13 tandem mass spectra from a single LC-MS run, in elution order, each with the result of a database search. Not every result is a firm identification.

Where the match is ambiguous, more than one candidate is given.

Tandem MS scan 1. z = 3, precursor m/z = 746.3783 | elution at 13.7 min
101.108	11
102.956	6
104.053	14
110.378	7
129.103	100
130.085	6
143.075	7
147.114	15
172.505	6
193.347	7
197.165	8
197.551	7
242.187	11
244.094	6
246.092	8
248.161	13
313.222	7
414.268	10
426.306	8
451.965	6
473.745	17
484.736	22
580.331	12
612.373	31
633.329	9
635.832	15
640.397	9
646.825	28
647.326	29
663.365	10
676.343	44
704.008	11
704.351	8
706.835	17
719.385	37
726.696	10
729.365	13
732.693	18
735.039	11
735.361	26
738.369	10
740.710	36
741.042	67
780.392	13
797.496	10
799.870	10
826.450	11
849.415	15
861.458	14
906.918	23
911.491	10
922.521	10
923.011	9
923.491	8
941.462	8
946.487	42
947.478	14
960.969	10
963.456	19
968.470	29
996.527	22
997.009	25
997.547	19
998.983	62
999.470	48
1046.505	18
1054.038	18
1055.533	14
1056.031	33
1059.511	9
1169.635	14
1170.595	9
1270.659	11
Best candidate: MNGNVYRQDYAQGKPTGPLK 0.90
Explained intensity: 29%; Bond coverage: 8 of 19; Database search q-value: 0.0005; From protein: DNA gyrase subunit B (gyrB, A0A8S0WL58); Location: 176-195
Annotated peaks: K immonium = 101.108 | M immonium = 104.053 | y1-H2O = 129.103 | y1-NH3 = 130.085 | y1 = 147.114 | y2-H2O = 242.187 | b2 = 246.092 | y4 = 414.268 | y11²⁺ = 580.331 | y6 = 612.373 | parent-NH3³⁺ = 740.710 | parent-NH3³⁺ isotope = 741.042 | y8 = 797.496 | y15²⁺ = 861.458 | b8 = 963.456 | y18²⁺ = 996.527

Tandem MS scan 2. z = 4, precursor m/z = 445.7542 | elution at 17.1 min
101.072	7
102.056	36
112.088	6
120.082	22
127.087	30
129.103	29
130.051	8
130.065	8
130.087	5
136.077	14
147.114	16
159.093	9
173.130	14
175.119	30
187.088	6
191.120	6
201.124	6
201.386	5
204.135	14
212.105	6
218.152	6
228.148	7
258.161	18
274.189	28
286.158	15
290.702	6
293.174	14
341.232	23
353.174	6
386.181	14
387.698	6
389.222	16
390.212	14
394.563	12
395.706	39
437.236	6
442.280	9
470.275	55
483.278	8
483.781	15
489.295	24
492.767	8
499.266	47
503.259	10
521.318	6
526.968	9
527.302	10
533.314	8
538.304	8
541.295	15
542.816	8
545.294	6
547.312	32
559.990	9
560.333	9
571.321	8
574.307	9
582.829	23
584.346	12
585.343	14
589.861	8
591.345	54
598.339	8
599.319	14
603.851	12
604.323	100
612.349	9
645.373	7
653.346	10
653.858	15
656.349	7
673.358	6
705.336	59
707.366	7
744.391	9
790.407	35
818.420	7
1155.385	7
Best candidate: RALEEPLRQIANNAGK 0.99
Explained intensity: 34%; Bond coverage: 12 of 15; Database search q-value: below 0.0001; From protein: Chaperonin GroEL (groEL, A0A8S0XW11); Location: 442-457
Annotated peaks: Q immonium = 101.072 | E immonium = 102.056 | R-NH3 immonium = 112.088 | y1-H2O = 129.103 | y1-NH3 = 130.087 | y1 = 147.114 | y2 = 204.135 | b2 = 228.148 | b3 = 341.232 | y4 = 389.222 | y11³⁺ = 394.563 | a4 = 442.280 | b4 = 470.275 | b8²⁺ = 483.278 | y5 = 503.259 | b9-H2O²⁺ = 538.304 | y10²⁺ = 542.816 | b15³⁺ = 545.294 | b9²⁺ = 547.312 | a5 = 571.321 | y6 = 574.307 | y11-NH3²⁺ = 582.829 | y11²⁺ = 591.345 | b5 = 599.319 | b10²⁺ = 603.851

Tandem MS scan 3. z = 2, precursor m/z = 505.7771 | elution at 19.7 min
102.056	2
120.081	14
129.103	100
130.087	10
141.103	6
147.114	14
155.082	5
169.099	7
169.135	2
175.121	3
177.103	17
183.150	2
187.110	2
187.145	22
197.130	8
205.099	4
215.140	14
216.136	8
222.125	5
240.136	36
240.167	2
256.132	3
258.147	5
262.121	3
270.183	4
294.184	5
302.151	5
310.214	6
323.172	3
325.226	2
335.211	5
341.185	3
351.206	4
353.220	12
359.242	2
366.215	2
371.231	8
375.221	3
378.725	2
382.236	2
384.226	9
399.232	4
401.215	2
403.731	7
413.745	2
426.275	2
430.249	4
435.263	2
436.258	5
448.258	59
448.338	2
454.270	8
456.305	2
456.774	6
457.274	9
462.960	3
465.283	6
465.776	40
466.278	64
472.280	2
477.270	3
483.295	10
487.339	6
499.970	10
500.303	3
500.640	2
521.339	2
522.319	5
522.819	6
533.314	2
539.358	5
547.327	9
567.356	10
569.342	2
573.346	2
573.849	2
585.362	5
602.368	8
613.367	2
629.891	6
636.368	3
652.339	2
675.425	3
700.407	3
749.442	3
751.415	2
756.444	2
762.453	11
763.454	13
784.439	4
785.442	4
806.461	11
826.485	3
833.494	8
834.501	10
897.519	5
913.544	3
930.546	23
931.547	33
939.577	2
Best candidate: GFGFDKIAR 0.90
Explained intensity: 10%; Bond coverage: 7 of 8; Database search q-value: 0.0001; From protein: AsnC protein (DEACI_1966, A0A8S0WGX5); Location: 78-86
Annotated peaks: F immonium = 120.081 | y1 = 175.121 | a2 = 177.103 | b2 = 205.099 | b3 = 262.121 | y3 = 359.242 | y6-H2O²⁺ = 366.215 | y6²⁺ = 375.221 | y7²⁺ = 403.731 | y8²⁺ = 477.270 | y4 = 487.339 | y5 = 602.368 | y6 = 749.442 | y7 = 806.461
Looks chimeric with: EKITIPASKVPGFK (3+), giving y1 = 147.114 | b2 = 258.147 | y2 = 294.184 | y3 = 351.206 | b3 = 371.231 | y4 = 448.258 | b4 = 472.280 | y5 = 547.327 | b5 = 585.362 | y6 = 675.425 | y7 = 762.453 | y8 = 833.494 | y9 = 930.546

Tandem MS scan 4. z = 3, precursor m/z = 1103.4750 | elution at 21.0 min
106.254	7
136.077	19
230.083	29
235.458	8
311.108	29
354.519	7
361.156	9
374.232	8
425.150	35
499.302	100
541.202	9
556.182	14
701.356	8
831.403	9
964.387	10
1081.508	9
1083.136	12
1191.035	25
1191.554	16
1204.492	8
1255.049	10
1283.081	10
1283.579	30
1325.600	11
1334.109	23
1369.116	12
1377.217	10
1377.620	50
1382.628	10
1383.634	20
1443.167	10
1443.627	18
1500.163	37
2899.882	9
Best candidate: YM[Oxidation]NMSTGQGDSRGPWNQGSGTSYESDPNLR 0.90
Explained intensity: 37%; Bond coverage: 8 of 29; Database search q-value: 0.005; From protein: Catalase (DEACI_1296, A0A8S0VWA6); Location: 196-225
Annotated peaks: Y immonium = 136.077 | b2 = 311.108 | b3 = 425.150 | y4 = 499.302 | b4 = 556.182 | y6 = 701.356 | y24²⁺ = 1283.081 | y12 = 1325.600 | y13 = 1382.628

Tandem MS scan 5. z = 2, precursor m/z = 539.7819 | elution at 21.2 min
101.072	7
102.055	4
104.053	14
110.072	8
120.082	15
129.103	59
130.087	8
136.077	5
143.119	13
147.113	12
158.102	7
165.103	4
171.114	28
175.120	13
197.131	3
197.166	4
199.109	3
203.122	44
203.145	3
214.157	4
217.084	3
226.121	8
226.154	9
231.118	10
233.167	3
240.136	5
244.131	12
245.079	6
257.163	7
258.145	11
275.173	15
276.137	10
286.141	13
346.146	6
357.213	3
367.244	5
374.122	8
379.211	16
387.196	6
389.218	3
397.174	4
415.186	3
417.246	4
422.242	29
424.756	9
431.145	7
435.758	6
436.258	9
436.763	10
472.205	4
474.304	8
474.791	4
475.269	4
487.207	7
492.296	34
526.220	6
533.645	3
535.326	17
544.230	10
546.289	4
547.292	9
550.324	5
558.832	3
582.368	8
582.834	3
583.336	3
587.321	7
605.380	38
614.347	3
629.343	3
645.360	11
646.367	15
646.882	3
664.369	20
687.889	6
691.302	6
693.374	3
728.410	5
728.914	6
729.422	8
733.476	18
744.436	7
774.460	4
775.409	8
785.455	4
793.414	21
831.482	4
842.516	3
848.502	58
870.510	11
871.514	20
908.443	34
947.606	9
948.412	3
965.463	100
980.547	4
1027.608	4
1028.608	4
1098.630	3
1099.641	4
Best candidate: LGDEELFQK 0.90
Explained intensity: 43%; Bond coverage: 8 of 8; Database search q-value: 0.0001; From protein: 4Fe-4S ferredoxin-type, iron-sulphur binding domain protein (DEACI_0458, A0A8S0W6G6); Location: 199-207
Annotated peaks: Q immonium = 101.072 | E immonium = 102.055 | F immonium = 120.082 | y1-H2O = 129.103 | y1-NH3 = 130.087 | a2 = 143.119 | y1 = 147.113 | b2 = 171.114 | y2-H2O = 257.163 | a3 = 258.145 | y2 = 275.173 | b3 = 286.141 | int(DEE) = 374.122 | int(LFQ) = 389.218 | b4-H2O = 397.174 | b4 = 415.186 | y3 = 422.242 | int(GDEE) = 431.145 | int(DEEL) = 487.207 | b5-H2O = 526.220 | y4 = 535.326 | b5 = 544.230 | y5 = 664.369 | y6-H2O = 775.409 | y6 = 793.414 | y7 = 908.443 | y8 = 965.463
Looks chimeric with: MVDKIIGFR (2+), giving y1 = 175.120 | b2 = 231.118 | b3 = 346.146 | y3 = 379.211 | y4 = 492.296 | b5 = 587.321 | y5 = 605.380 | y6 = 733.476 | y7 = 848.502

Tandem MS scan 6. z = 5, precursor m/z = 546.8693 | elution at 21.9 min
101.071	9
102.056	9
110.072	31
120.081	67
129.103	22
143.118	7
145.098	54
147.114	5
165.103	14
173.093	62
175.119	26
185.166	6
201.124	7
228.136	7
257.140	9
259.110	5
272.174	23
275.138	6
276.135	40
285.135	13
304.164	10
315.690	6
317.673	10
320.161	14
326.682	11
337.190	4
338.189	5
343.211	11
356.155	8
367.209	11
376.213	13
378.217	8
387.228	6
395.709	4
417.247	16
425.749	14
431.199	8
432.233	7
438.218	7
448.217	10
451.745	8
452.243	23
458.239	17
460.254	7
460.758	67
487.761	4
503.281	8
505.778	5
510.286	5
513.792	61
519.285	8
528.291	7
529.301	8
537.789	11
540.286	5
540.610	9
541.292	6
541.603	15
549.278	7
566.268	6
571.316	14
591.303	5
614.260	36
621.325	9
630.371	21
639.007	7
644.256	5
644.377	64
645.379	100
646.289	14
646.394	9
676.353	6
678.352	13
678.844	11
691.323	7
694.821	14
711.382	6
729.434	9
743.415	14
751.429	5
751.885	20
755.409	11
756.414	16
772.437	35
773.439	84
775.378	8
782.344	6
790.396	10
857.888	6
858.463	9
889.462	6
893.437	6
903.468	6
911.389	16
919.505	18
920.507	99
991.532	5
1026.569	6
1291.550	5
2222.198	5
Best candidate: TRIHDTEHWDPPATGAGIGM[Oxidation]IDAPR 0.90
Explained intensity: 11%; Bond coverage: 9 of 24; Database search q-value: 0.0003; From protein: Ferredoxin hydrogenase (DEACI_0833, A0A8S0WWC6); Location: 407-431
Annotated peaks: E immonium = 102.056 | H immonium = 110.072 | y1 = 175.119 | y2 = 272.174 | y3 = 343.211 | b10³⁺ = 431.199 | y4 = 458.239 | y5 = 571.316 | b10²⁺ = 646.289 | b11²⁺ = 694.821 | y7-CH4SO = 711.382 | y7 = 775.378 | b15²⁺ = 857.888
Looks chimeric with: TAFQVQLER (2+), giving b2 = 173.093 | y2 = 304.164 | b3 = 320.161 | y3 = 417.247 | b4 = 448.217 | y5 = 644.377 | y6 = 772.437 | y7 = 919.505

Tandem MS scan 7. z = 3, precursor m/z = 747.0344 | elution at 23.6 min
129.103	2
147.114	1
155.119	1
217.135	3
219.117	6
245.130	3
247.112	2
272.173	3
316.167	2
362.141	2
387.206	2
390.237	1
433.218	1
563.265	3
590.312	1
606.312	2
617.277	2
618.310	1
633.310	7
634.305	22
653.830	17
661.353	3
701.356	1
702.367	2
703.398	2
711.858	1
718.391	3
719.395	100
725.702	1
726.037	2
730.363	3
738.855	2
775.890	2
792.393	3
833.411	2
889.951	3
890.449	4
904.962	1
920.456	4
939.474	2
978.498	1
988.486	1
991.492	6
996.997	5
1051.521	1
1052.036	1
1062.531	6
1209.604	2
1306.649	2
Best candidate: M[Oxidation]VDVLDSNHSRYAVFDQVK 0.90
Explained intensity: 15%; Bond coverage: 6 of 18; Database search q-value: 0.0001; From protein: Alcohol dehydrogenase (DEACI_1273, A0A8S0X475); Location: 57-75
Annotated peaks: y1-H2O = 129.103 | y1 = 147.114 | a2 = 219.117 | b2 = 247.112 | b3 = 362.141 | y6-NH3 = 718.391 | parent-CH4SO³⁺ = 725.702 | parent-CH4SO³⁺ isotope = 726.037 | y13²⁺ = 775.890 | y14²⁺ = 833.411 | y15²⁺ = 889.951 | y15²⁺ isotope = 890.449 | y16²⁺ = 939.474 | y17-NH3²⁺ = 988.486 | y17²⁺ = 996.997

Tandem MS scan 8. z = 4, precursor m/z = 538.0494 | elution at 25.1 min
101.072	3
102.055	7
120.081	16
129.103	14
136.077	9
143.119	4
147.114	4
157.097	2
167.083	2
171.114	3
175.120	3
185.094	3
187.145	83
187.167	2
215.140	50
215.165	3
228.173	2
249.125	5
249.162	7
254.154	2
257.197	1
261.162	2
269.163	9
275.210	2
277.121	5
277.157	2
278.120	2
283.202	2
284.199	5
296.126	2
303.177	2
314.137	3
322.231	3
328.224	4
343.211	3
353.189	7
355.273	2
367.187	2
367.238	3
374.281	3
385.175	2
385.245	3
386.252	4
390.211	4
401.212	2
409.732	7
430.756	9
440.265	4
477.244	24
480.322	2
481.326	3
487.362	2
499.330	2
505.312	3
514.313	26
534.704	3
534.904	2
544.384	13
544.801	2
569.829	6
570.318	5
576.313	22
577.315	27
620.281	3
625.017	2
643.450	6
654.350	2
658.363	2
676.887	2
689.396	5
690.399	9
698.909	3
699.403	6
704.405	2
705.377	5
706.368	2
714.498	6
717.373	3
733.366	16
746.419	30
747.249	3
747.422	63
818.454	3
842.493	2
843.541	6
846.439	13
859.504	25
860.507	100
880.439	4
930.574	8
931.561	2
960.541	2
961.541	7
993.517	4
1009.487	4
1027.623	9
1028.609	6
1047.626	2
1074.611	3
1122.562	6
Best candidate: LYDRNALFEPSEAVGIVKK 0.99
Explained intensity: 26%; Bond coverage: 14 of 18; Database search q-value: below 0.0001; From protein: Large ribosomal subunit protein uL1 (rplA, A0A8S0X3I8); Location: 14-32
Annotated peaks: E immonium = 102.055 | F immonium = 120.081 | y1-H2O = 129.103 | Y immonium = 136.077 | y1 = 147.114 | a2 = 249.162 | y2-H2O = 257.197 | y2 = 275.210 | b2 = 277.157 | int(EPS-H2O) = 296.126 | int(EPS) = 314.137 | y6²⁺ = 322.231 | y10³⁺ = 343.211 | b6²⁺ = 367.187 | y3 = 374.281 | int(PSEA) = 385.175 | y4 = 487.362 | y10-H2O²⁺ = 505.312 | y10²⁺ = 514.313 | y5 = 544.384 | y11-H2O²⁺ = 569.829 | y11-NH3²⁺ = 570.318 | y17³⁺ = 625.017 | y6 = 643.450 | a6 = 705.377 | y7 = 714.498 | b6 = 733.366 | a7 = 818.454 | y8 = 843.541 | b7 = 846.439 | y9 = 930.574 | b8 = 993.517 | y10 = 1027.623 | b9 = 1122.562
Looks chimeric with: TILGLVSSQR (2+), giving y1 = 175.120 | b2 = 215.140 | y2 = 303.177 | b3 = 328.224 | b4 = 385.245 | y3 = 390.211 | y4 = 477.244 | y5 = 576.313 | y6 = 689.396 | y7 = 746.419 | y8 = 859.504

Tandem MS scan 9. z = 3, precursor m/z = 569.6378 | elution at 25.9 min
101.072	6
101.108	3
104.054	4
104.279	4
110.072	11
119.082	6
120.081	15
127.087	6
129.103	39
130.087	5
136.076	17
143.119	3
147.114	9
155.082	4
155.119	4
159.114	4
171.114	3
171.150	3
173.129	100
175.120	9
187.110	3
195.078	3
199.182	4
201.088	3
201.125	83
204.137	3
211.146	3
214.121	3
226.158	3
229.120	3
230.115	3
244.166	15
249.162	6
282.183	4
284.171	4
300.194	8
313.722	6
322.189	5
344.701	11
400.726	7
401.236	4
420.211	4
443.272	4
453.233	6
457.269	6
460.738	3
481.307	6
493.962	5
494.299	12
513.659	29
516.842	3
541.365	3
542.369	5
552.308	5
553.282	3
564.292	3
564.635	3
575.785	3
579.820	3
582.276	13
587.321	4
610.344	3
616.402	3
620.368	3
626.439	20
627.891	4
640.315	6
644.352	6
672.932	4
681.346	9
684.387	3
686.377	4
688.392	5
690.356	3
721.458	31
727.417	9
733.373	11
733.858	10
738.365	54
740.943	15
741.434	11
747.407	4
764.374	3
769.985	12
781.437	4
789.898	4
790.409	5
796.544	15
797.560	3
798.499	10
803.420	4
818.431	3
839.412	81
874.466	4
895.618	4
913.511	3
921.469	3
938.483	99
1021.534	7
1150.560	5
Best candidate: unknown

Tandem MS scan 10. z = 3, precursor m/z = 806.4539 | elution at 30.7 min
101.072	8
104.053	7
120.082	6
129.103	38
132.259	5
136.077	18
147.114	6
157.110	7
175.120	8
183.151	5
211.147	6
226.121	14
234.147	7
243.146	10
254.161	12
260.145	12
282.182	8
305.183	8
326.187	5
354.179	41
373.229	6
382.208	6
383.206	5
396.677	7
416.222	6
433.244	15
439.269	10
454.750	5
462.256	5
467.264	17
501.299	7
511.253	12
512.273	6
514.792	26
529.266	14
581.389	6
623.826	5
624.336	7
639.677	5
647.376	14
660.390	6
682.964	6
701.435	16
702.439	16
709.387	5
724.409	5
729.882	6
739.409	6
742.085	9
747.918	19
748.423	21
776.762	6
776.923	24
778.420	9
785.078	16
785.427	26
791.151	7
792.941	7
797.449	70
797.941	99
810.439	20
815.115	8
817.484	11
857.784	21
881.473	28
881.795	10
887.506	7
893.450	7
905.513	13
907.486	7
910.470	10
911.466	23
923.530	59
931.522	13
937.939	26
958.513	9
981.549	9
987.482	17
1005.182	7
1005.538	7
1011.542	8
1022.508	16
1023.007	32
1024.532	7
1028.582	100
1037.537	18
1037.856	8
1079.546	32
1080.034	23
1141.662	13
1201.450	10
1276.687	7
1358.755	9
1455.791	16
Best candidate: EGDKVPLALPGAQLPNGLTIQASK 0.99
Explained intensity: 38%; Bond coverage: 13 of 23; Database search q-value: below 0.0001; From protein: Phenylalanine--tRNA ligase beta subunit (pheT, A0A8S0WEA0); Location: 85-108
Annotated peaks: Q immonium = 101.072 | y1-H2O = 129.103 | y1 = 147.114 | int(PGA) = 226.121 | y2 = 234.147 | int(PLA) = 282.182 | y3 = 305.183 | int(PGAQ) = 354.179 | int(LPNG) = 382.208 | y4-NH3 = 416.222 | y4 = 433.244 | int(PGAQL) = 467.264 | b5-H2O = 511.253 | y10²⁺ = 514.792 | b5 = 529.266 | y6 = 647.376 | b7 = 739.409 | y15²⁺ = 747.918 | y15²⁺ isotope = 748.423 | b8 = 810.439 | y8 = 817.484 | y18-H2O²⁺ = 887.506 | b9-H2O = 905.513 | b9 = 923.530 | y9 = 931.522 | y10-NH3 = 1011.542 | y10 = 1028.582 | y11 = 1141.662 | b13 = 1276.687

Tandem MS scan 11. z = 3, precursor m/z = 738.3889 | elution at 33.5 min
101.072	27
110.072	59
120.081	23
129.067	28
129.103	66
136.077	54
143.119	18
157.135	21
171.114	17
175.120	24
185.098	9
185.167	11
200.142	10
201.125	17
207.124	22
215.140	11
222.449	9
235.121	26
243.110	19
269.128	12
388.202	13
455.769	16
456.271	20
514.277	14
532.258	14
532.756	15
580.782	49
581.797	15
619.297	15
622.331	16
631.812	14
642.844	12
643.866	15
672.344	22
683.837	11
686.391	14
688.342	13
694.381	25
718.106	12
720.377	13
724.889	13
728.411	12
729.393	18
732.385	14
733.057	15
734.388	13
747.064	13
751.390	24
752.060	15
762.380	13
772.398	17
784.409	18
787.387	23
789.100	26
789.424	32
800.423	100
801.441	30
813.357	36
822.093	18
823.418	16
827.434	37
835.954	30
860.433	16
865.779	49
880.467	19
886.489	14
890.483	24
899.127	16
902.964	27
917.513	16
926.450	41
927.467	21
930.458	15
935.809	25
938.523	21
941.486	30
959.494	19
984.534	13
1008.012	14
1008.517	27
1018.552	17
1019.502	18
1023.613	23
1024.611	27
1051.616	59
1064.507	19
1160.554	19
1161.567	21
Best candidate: VVPNGFPDTFPAIGPEPFRR 0.90
Explained intensity: 19%; Bond coverage: 7 of 19; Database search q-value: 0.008; From protein: Glycosyl transferase, family 1 (DEACI_0547, A0A8S0Y250); Location: 143-162
Annotated peaks: F immonium = 120.081 | y1 = 175.120 | y11²⁺ = 643.866 | y18³⁺ = 672.344 | y5-H2O = 686.391 | y12²⁺ = 694.381 | parent-H2O³⁺ = 732.385 | y6-NH3 = 784.409 | y14²⁺ = 800.423 | y6 = 801.441 | b9 = 927.467 | y17²⁺ = 959.494 | y18²⁺ = 1008.012 | y18²⁺ isotope = 1008.517

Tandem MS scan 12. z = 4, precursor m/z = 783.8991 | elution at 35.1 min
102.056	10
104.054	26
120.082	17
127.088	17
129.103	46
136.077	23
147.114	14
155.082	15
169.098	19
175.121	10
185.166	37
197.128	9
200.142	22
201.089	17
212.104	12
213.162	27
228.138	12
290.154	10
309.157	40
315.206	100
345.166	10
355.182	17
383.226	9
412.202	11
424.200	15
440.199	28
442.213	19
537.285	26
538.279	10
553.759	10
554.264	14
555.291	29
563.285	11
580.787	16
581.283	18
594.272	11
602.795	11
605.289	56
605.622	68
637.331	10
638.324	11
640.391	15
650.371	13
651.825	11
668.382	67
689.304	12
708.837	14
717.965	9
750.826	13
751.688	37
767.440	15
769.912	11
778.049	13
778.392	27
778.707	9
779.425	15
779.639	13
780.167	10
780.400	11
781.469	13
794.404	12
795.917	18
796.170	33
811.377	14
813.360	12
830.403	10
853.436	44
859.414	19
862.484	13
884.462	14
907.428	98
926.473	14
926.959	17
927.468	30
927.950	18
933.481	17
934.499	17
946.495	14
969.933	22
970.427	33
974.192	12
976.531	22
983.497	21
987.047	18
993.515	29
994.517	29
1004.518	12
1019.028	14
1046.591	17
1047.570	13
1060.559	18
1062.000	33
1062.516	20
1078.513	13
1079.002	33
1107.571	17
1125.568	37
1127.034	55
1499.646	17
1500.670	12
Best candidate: IVPAWSILPPNMPGYQENPSGYKYDPAK 0.90
Explained intensity: 44%; Bond coverage: 10 of 27; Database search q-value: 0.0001; From protein: Heme-binding protein A (DEACI_2838, A0A8S0Y3K4); Location: 353-380
Annotated peaks: E immonium = 102.056 | M immonium = 104.054 | y1-H2O = 129.103 | Y immonium = 136.077 | y1 = 147.114 | a2 = 185.166 | y2-H2O = 200.142 | b2 = 213.162 | int(PPN) = 309.157 | y3 = 315.206 | int(PAW) = 355.182 | int(PPNM) = 440.199 | int(PAWS) = 442.213 | y10²⁺ = 563.285 | int(PPNMPG) = 594.272 | y16³⁺ = 605.289 | y16³⁺ isotope = 605.622 | int(PAWSIL) = 668.382 | y20³⁺ = 751.688 | b7 = 767.440 | parent-NH3⁴⁺ = 779.639 | y14²⁺ = 830.403 | y7 = 884.462 | y16²⁺ = 907.428 | y19²⁺ = 1078.513 | y10-H2O = 1107.571 | y10 = 1125.568 | y20²⁺ = 1127.034

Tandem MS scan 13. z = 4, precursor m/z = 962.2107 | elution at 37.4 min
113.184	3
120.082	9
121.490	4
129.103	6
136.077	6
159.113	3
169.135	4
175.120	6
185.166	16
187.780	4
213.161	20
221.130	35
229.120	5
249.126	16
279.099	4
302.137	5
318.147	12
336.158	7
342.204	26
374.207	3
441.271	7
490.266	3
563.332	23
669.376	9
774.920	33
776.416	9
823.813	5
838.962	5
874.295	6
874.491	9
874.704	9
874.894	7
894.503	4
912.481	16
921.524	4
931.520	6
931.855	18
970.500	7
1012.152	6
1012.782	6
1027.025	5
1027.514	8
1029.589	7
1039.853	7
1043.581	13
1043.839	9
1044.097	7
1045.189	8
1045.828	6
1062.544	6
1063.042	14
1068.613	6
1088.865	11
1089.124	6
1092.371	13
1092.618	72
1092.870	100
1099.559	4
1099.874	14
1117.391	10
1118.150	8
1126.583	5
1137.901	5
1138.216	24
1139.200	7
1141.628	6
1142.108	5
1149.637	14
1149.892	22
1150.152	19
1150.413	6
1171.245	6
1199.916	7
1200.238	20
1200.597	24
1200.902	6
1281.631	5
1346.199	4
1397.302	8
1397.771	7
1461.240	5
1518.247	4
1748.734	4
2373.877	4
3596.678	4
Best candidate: TFSVDYVDNDKYFQANDFQPNPDAPWIERVVR 0.90
Explained intensity: 26%; Bond coverage: 16 of 31; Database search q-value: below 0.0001; From protein: asparagine synthase (glutamine-hydrolyzing) (DEACI_2460, A0A8S0WZ31); Location: 291-322
Annotated peaks: F immonium = 120.082 | Y immonium = 136.077 | y1 = 175.120 | a2 = 221.130 | b2 = 249.126 | int(SVD) = 302.137 | b3-H2O = 318.147 | b3 = 336.158 | y9²⁺ = 563.332 | y11²⁺ = 669.376 | y13²⁺ = 774.920 | y14²⁺ = 838.962 | y15²⁺ = 912.481 | y25³⁺ = 1012.152 | y17²⁺ = 1027.025 | y26³⁺ = 1045.189 | y18²⁺ = 1062.544 | y18²⁺ isotope = 1063.042 | y27³⁺ = 1099.559 | y19²⁺ = 1126.583 | y28³⁺ = 1137.901 | y30³⁺ = 1199.916 | y21²⁺ = 1281.631

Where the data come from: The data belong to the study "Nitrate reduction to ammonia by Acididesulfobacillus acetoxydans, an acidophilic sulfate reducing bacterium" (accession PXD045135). The specimen is from Acididesulfobacillus acetoxydans. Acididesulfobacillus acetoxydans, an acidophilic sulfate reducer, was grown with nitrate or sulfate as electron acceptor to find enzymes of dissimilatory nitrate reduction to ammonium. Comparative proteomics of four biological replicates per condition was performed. Digestion was done with trypsin. Instrument and fragmentation method: Orbitrap Exploris 480, HCD.